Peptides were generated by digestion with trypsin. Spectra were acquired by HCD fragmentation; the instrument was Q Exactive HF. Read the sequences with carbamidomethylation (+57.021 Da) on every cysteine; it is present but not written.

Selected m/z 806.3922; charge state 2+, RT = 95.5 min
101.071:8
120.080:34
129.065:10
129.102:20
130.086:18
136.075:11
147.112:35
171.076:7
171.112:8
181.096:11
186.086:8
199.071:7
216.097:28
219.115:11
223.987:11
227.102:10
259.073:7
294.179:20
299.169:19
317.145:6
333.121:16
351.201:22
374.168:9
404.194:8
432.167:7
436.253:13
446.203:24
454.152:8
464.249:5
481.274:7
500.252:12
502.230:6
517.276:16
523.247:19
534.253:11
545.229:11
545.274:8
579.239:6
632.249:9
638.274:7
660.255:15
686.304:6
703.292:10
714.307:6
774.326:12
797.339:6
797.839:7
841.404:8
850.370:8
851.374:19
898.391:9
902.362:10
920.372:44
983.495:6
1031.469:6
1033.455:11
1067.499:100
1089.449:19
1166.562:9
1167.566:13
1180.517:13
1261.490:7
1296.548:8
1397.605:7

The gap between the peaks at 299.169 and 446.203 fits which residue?
Peak-to-peak difference 147.034; matches methionine (M) with oxidation, residue mass 147.035.

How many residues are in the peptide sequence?
Peptide length = 14 residues.

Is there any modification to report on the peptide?
Yes. Reportable: oxidation on M4.

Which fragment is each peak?
147.112: y_1 +K; 294.179: y_2 +F; 436.253: y_4 +AA; 841.404: y_7 +FEE; 1067.499: y_9 +PE; 534.253: y_9^2+; 1166.562: y_10 +V; 171.112: b_2 +LG; 299.169: b_3 +Q; 446.203: b_4 +M[Oxidation]; 545.274: b_5 +V; 129.102: y_1-H2O; 130.086: y_1-NH3; 481.274: b_5-CH4SO; 517.276: a_5; 333.121: internal GQM[Oxidation]; 374.168: internal PEF; 632.249: internal PEFEE; 703.292: internal PEFEEA; 101.071: imm. Q; 120.080: imm. F; 1167.566: y_10 13C

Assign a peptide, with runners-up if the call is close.
LGQM[Oxidation]VPEFEEAAFK
Probability: 99%

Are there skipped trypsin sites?
None.

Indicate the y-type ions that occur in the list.
y1, y2, y4, y7, y9 and y10.

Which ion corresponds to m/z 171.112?
Ion: b_2. m/z: 171.112. Corresponds to the first 2 residues (LG), charge 1+.

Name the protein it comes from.
Rhodanese-like/PpiC domain-containing protein 12, chloroplastic (At5g19370, Q93WI0, Arabidopsis thaliana), residues 148 to 161; it is shared, with other genes numbering 2.